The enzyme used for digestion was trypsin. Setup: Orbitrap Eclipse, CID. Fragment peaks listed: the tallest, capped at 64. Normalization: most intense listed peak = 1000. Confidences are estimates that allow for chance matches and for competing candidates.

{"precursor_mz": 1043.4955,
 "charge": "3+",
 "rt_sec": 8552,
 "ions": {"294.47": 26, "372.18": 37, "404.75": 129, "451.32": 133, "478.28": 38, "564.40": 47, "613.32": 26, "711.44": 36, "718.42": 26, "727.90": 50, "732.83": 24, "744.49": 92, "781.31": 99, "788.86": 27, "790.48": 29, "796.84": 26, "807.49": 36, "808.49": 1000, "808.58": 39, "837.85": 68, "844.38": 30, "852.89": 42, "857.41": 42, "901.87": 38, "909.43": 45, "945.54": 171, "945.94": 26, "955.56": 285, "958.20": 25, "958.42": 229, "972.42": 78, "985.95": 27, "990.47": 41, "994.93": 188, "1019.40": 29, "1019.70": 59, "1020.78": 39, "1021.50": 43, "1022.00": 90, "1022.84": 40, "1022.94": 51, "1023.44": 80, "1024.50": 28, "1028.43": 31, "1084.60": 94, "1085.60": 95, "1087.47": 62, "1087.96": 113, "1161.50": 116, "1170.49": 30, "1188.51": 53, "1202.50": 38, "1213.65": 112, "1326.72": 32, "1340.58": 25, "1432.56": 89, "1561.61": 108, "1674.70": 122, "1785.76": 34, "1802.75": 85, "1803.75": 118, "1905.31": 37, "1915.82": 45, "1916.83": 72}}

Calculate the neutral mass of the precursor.
It is 3127.465 Da, since (m/z − 1.00728) × 3 gives that value.

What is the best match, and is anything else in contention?
(+304.21)-ELS(+79.97)EESEDEELQLEEFPM(+15.99)LK(+304.21)
Match confidence: fairly high

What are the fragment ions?
| m/z | ion |
|---|---|
| 451.32 | y1 |
| 564.40 | y2 |
| 711.44 | y3 |
| 808.49 | y4 |
| 404.75 | y4(2+) |
| 955.56 | y5 |
| 478.28 | y5(2+) |
| 1084.60 | y6 |
| 1213.65 | y7 |
| 1326.72 | y8 |
| 727.90 | y9(2+) |
| 972.42 | b5 |
| 1188.51 | b7 |
| 1432.56 | b9 |
| 1561.61 | b10 |
| 1674.70 | b11 |
| 1802.75 | b12 |
| 1915.82 | b13 |
| 744.49 | y4-CH4SO |
| 790.48 | y4-H2O |
| 1170.49 | b7-H2O |
| 372.18 | int EEL |
| 1085.60 | y6 13C |
| 1803.75 | b12 13C |
| 1916.83 | b13 13C |